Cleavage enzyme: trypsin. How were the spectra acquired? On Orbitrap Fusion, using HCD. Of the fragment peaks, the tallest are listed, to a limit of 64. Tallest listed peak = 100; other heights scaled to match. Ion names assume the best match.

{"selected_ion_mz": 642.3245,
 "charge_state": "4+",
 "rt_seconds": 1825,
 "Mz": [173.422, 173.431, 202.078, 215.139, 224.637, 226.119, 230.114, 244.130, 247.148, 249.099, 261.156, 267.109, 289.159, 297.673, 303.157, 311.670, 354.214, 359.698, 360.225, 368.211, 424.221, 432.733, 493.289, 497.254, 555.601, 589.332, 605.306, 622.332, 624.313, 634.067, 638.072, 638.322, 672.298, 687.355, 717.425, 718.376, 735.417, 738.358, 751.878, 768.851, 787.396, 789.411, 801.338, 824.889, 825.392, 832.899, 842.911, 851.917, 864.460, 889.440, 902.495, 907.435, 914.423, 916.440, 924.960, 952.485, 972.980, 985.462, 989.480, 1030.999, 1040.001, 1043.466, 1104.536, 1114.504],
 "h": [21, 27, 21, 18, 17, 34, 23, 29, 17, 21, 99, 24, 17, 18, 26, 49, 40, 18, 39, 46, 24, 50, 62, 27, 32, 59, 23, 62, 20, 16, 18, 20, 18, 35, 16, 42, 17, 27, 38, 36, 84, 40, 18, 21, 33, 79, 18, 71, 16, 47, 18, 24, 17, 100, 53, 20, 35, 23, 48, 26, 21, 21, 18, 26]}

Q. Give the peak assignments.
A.
261.156	y2
360.225	y3
589.332	y5
718.376	y6
789.411	y7
902.495	y8
687.355	y12^2
751.878	y13^2
787.396	y14^2
851.917	y15^2
916.440	y16^2
972.980	y17^2
493.289	b4
247.148	b4^2
622.332	b5
311.670	b5^2
735.417	b6
368.211	b6^2
864.460	b7
432.733	b7^2
497.254	b8^2
832.899	b14^2
555.601	b14^3
889.440	b15^2
924.960	b16^2
989.480	b17^2
1040.001	b18^2
244.130	y2-NH3
842.911	y15-H2O^2
907.435	y16-H2O^2
605.306	b5-NH3
303.157	b5-NH3^2
359.698	b6-NH3^2
424.221	b7-NH3^2
1030.999	b18-H2O^2
638.072	parent-NH3^4
230.114	internal TQ
249.099	internal HE-H2O
267.109	internal HE
638.322	parent-NH3^4 13C

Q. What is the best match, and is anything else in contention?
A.
- KVQHELEEAEERADIAETQVNK, probability 0.99